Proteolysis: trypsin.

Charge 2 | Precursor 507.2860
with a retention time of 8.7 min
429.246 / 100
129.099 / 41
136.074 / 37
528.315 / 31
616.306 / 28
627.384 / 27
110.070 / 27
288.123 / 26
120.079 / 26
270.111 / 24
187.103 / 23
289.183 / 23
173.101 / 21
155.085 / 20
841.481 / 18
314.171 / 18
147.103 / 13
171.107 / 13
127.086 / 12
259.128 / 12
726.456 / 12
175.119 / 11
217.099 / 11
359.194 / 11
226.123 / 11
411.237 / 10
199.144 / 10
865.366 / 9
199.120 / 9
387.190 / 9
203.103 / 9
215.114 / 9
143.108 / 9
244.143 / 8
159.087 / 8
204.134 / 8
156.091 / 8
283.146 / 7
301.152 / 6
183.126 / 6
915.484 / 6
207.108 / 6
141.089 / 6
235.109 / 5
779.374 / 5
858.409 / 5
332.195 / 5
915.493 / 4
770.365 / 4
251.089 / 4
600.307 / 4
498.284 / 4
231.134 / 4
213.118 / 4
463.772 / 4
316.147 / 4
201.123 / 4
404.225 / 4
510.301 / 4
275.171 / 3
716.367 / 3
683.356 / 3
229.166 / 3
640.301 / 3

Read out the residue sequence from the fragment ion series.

With m/z 507.2860 and charge 2+, the precursor has a neutral mass of 1012.557 Da.

y series from the C-terminal end, starting value H2O + H+ (19.018):
y2 204.134: +185.116 = tentatively G + K, order unknown
y3 275.171: +71.037 = A
y4 332.195: +57.024 = G
y5 429.246: +97.051 = P
y6 528.315: +99.069 = V
y7 627.384: +99.069 = V
y8 726.456: +99.072 = V
y9 841.481: +115.025 = D
The last y ion falls 172.08 short of MH+, which corresponds to tentatively A + T, order unknown

b-ion ladder, read starting at the N-terminus, from a single proton (1.007):
b? 288.123: +287.116 = tentatively T + W, order unknown
b? 387.190: +99.067 = V

Partial sequence: [172.08]DVVVPGA[185.116].

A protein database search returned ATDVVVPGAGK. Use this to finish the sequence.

172.08 Da is AT, whose residues add up to 172.085.
185.116 Da is GK, whose residues add up to 185.116.
The whole peptide comes to 1012.555 Da, against 1012.557 measured.

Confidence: very high, 99%
Assigned peaks: 204.134 = y2 | 275.171 = y3 | 332.195 = y4 | 429.246 = y5 | 528.315 = y6 | 627.384 = y7 | 726.456 = y8 | 841.481 = y9 | 288.123 = b3 | 387.190 = b4 | 270.111 = b3-H2O | 359.194 = a4 | 498.284 = p-H2O(2+) | 314.171 = internal DVV